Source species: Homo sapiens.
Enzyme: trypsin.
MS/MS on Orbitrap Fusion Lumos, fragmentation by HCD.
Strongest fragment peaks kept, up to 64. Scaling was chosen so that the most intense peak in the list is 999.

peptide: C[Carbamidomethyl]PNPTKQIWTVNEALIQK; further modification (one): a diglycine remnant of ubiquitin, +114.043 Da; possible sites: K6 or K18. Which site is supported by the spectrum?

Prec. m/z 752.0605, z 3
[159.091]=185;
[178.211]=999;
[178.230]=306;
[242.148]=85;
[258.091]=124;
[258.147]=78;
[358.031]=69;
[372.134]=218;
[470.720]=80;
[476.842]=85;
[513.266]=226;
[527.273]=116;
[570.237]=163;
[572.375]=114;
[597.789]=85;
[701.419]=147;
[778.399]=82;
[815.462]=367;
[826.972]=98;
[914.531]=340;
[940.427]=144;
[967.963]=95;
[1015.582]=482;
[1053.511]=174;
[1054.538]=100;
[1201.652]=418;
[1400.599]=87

The assignment to K6 agrees with y8 at 914.531, y9 at 1015.582 and y10 at 1201.652, while the assignment to K18 does not. Site: K6. Peptide: C[Carbamidomethyl]PNPTK[GG]QIWTVNEALIQK.

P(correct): 99%
Peaks accounted for:
immonium W	159.091
QI internal	242.148
b2	258.091
y2-NH3	258.147
b3	372.134
b7²⁺	470.720
b5	570.237
y5	572.375
y6	701.419
y7	815.462
y8	914.531
b7	940.427
y9	1015.582
b8	1053.511
b17²⁺	1054.538
y10	1201.652